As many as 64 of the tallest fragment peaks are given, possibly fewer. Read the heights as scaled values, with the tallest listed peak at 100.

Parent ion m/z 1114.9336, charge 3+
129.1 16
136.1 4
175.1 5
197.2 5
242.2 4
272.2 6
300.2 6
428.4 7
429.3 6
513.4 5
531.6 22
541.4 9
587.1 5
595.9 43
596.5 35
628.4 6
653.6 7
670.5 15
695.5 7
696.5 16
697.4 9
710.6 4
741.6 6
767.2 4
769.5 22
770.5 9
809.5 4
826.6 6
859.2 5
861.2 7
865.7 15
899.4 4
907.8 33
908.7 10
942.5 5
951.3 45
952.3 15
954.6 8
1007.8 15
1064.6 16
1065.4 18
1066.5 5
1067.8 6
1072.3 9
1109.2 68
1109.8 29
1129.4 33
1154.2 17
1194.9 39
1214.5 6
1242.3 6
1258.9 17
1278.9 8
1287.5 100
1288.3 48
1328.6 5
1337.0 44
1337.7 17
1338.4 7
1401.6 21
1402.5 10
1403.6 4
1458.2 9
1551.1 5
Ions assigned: 175.1 -> y1 | 242.2 -> b2 | 272.2 -> y2 | 300.2 -> y5^2 | 428.4 -> b4 | 513.4 -> a5 | 541.4 -> b5 | 596.5 -> y10^2 | 670.5 -> b6 | 696.5 -> y6 | 697.4 -> y6 13C | 741.6 -> a7 | 767.2 -> y13^2 | 769.5 -> b7 | 770.5 -> b7 13C | 809.5 -> b8-NH3 | 826.6 -> b8 | 907.8 -> y16^2 | 951.3 -> y17^2 | 954.6 -> b9 | 1065.4 -> y19^2 | 1072.3 -> y29^3 | 1109.2 -> parent-H2O^3 | 1129.4 -> y20^2 | 1194.9 -> y21^2 | 1214.5 -> b11 | 1258.9 -> y22^2 | 1278.9 -> y23-H2O^2 | 1287.5 -> y23^2 | 1328.6 -> b12 | 1337.0 -> y24^2 | 1401.6 -> y25^2 | 1458.2 -> y26^2
Candidate peptides:
#1 KIGELEVGQMENISPGQIIDEPIRPVN(deam)IPR - favoured, 65%
#2 KIGELEVGQMENISPGQIIDEPIRPVNIPR picked at isotope +1 - outside chance, 10%
#3 KIGELEVGQMENISPGQ(deam)IIDEPIRPVNIPR - outside chance, 5%
Neutral mass: 3341.779 Da

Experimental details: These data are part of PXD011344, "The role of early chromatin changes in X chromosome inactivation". The analysed material came from Mus musculus. Conditions of this sample: strain: TX1072 female embryonic stem cell line or derived clone; material: embryonic stem cell nuclear extract; extract: anti-FLAG immunoprecipitation, on-bead digest. Digestion enzyme: trypsin. Fragmentation: HCD; instrument: Orbitrap Fusion. MS2 resolution: low (0.5 m/z tolerance).